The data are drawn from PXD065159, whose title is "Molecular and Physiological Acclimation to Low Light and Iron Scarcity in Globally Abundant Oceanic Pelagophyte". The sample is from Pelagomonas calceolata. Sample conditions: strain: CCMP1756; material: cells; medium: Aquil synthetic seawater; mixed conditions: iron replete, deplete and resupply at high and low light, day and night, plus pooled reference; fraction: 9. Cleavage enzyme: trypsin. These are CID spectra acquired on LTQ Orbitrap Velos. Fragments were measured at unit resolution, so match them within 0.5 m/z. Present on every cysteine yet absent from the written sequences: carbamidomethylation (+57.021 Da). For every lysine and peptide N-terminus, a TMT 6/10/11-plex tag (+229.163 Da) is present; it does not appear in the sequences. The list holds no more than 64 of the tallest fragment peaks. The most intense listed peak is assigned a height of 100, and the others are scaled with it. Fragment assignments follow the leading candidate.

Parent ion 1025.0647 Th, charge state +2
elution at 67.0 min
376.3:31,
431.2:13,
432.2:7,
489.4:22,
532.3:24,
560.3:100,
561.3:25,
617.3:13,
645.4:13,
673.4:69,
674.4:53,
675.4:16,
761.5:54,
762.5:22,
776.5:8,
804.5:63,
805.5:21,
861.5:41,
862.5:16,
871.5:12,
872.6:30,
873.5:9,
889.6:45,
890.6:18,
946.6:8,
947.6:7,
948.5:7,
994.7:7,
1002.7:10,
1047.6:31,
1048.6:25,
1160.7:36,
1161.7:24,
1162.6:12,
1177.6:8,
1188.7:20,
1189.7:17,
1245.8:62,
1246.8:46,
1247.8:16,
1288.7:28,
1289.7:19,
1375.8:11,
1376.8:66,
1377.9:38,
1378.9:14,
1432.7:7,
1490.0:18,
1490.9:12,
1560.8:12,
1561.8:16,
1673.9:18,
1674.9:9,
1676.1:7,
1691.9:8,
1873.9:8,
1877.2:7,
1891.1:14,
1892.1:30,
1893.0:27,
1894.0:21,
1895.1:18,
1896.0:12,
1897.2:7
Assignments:
* 560.3 = b3
* 673.4 = b4
* 1376.8 = y10
* 804.5 = b5
* 1245.8 = y9
* 761.5 = y5
* 1246.8 = y9 isotope
* 889.6 = y6
* 861.5 = b6
* 1377.9 = y10 isotope
* 1160.7 = b8
* 1047.6 = b7
* 376.3 = y1
* 872.6 = y6-NH3
* 1288.7 = b9
* 561.3 = b3 isotope
* 1048.6 = b7 isotope
* 1161.7 = b8 isotope
* 532.3 = a3
* 489.4 = y2
* 762.5 = y5 isotope
* 805.5 = b5 isotope
* 1188.7 = y8
* 1289.7 = b9 isotope
* 890.6 = y6 isotope
* 1490.0 = y11
* 1673.9 = b13
* 1189.7 = y8 isotope
* 862.5 = b6 isotope
* 431.2 = b2
* 617.3 = y3
* 645.4 = a4
* 871.5 = y6-H2O
* 1490.9 = y11 isotope
* 1560.8 = b12
* 1375.8 = b10
* 1002.7 = y7
* 873.5 = y6-NH3 isotope
* 1674.9 = b13 isotope
* 776.5 = a5
* 1432.7 = b11
Assignment: SNEIMGWLQSGQLK (confidence 99%)
Chemical formula: C85[13C]8H151N21[15N]2O26S
Calculated mass: 2048.1130 Da
Precursor mass error: +0.9 ppm
Intensity explained: 78%
Bonds covered: 12 of 13
Precursor neutral mass: 2048.115 Da
Order not shown by the fragments: S1-N2